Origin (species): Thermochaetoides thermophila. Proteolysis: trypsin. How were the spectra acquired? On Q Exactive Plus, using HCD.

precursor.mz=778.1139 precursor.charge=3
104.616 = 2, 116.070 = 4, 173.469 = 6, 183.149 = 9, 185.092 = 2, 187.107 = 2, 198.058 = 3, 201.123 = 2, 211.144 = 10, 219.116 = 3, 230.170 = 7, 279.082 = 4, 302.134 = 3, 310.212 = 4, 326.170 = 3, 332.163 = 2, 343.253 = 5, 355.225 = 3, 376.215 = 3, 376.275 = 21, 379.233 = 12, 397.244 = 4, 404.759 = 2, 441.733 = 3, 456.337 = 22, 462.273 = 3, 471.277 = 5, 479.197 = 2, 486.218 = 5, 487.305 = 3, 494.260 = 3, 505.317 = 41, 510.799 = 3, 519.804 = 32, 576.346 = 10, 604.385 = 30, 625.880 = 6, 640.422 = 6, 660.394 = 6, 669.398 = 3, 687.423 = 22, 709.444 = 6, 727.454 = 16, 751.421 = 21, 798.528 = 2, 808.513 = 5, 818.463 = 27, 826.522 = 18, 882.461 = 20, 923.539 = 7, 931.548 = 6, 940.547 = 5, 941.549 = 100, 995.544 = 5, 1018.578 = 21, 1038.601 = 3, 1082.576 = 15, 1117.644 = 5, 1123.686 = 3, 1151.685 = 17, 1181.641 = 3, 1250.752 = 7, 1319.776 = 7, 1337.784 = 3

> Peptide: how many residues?
Peptide length = 17 residues.

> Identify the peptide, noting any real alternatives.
{"(tmt)-ILPSSVDPLVSLMM(ox)VEK(tmt)": "98%"}

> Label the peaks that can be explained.
183.149,internal-LP-CO
185.092,internal-PS
187.107,internal-SV
201.123,internal-SL
211.144,internal-LP
230.170,cleaved tag
279.082,internal-MM(ox)
302.134,internal-SVD
310.212,internal-PLV
326.170,internal-DPL
332.163,internal-SLM
343.253,b1
376.215,y4++
376.275,y1
397.244,internal-PLVS
441.733,y5++
456.337,b2
479.197,internal-SLMM(ox)
486.218,internal-PSSVD
487.305,y2-H2O
505.317,y2
604.385,y3
640.422,b4
687.423,y4-CH4SO
709.444,b5-H2O
727.454,b5
751.421,y4
798.528,a6
808.513,b6-H2O
818.463,y5-CH4SO
826.522,b6
882.461,y5
923.539,b7-H2O
931.548,y6-CH4SO
941.549,b7
995.544,y6
1018.578,y7-CH4SO
1038.601,b8
1082.576,y7
1117.644,y8-CH4SO
1123.686,a9
1151.685,b9
1181.641,y8
1250.752,b10
1319.776,b11-H2O
1337.784,b11

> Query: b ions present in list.
b1, b2, b4, b5, b6, b7, b8, b9, b10 and b11.

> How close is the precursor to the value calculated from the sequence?
The error is 0.0 ppm, given a calculated m/z of 778.1139.

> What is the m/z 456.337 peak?
The peak at m/z 456.337 comes from b2, that is, the first 2 residues (IL), charge 1+.